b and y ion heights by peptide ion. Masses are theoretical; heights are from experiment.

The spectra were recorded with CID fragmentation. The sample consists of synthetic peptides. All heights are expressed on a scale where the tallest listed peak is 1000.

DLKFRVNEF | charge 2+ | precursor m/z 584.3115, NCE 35
[1002.537 1000] <b8+>
[437.251 825] <b7++>
[873.494 459] <b7+>
[526.798 441] <y8++>
[504.282 426] <b4+>
[470.256 414] <y7++>
[252.644 334] <b4++>
[166.086 320] <y1+>
[811.410 319] <y6+>
[229.118 308] <b2+>
[357.213 257] <b3+>
[295.129 248] <y2+>
[508.240 236] <y4+>
[409.172 215] <y3+>
[664.341 212] <y5+>
[759.451 153] <b6+>
[380.229 103] <b6++>
[406.208 94] <y6++>
[660.383 29] <b5+>
[1052.589 16] <y8+>

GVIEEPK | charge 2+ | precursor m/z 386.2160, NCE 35
[615.335 1000] <y5+>
[308.171 350] <y5++>
[502.251 264] <y4+>
[157.097 225] <b2+>
[270.181 92] <b3+>
[373.208 36] <y3+>
[244.166 35] <y2+>
[528.266 25] <b5+>
[399.224 21] <b4+>
[357.705 4] <y6++>
[625.319 4] <b6+>
[147.113 1] <y1+>

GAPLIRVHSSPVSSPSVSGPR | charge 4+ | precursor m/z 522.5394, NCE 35
[694.886 1000] <b14++>
[416.225 828] <y4+>
[350.193 815] <y7++>
[586.988 642] <b18+++>
[329.193 446] <y3+>
[786.928 314] <b16++>
[607.854 250] <b12++>
[608.388 250] <b6+>
[558.320 236] <b11++>
[509.793 217] <b10++>
[651.370 207] <b13++>
[515.294 178] <y5+>
[836.462 143] <b17++>
[602.326 140] <y6+>
[699.378 129] <y7+>
[677.376 114] <y20+++>
[690.847 107] <y14++>
[393.709 91] <y8++>
[545.957 68] <y16+++>
[258.150 55] <y5++>
[460.900 45] <y14+++>
[272.172 45] <y2+>
[495.944 44] <b15+++>
[466.277 43] <b9++>
[437.225 42] <y9++>
[422.761 38] <b8++>
[452.287 38] <b5+>
[743.412 33] <b15++>
[405.572 33] <b12+++>
[463.593 29] <b14+++>
[434.582 28] <b13+++>
[372.549 27] <b11+++>
[208.616 27] <y4++>
[578.801 21] <y12++>
[583.652 19] <y17+++>
[653.697 15] <y19+++>
[493.923 15] <y15+++>
[622.318 14] <y13++>
[175.119 13] <y1+>
[707.456 11] <b7+>
[605.995 11] <b19+++>
[873.442 8] <y9+>
[304.698 6] <b6++>
[818.432 5] <y16++>
[844.515 5] <b8+>
[339.203 5] <b4+>
[354.232 5] <b7++>
[340.198 4] <b10+++>
[879.979 4] <b18++>
[1018.579 4] <b10+>
[311.187 4] <b9+++>
[226.119 3] <b3+>
[621.346 3] <y18+++>
[874.974 2] <y17++>
[165.100 1] <y3++>
[931.516 1] <y18++>
[931.547 1] <b9+>
[282.177 1] <b8+++>